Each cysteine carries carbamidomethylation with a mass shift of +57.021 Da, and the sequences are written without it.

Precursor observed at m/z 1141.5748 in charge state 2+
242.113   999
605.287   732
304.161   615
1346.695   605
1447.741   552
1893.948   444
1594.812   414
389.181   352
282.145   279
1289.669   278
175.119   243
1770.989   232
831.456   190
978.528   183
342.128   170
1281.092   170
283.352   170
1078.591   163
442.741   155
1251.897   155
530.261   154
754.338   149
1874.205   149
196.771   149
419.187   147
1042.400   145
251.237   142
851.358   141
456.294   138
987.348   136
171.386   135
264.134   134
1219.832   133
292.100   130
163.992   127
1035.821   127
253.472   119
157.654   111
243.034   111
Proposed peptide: [+42.0106]-AQFPTTFTGPDVFLISVDER (99%)
Modifications: acetylation on the N-terminus
Theoretical neutral mass: 2281.1267 Da
Order not fixed by the main ion series: A1-Q2, P4-T6, P10-V12, S16-V17
Annotated peaks: y_1 at 175.119, b_2 at 242.113, y_2 at 304.161, b_3 at 389.181, y_3 at 419.187, y_5 at 605.287, y_7 at 831.456, y_8 at 978.528, y_11 at 1289.669, y_12 at 1346.695, y_13 at 1447.741, y_14 at 1594.812, y_17 at 1893.948

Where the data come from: Derived from Dicentrarchus labrax. Recorded for this sample: material: liver; time: 85 days of feeding. Protease: trypsin. MS used: Q Exactive.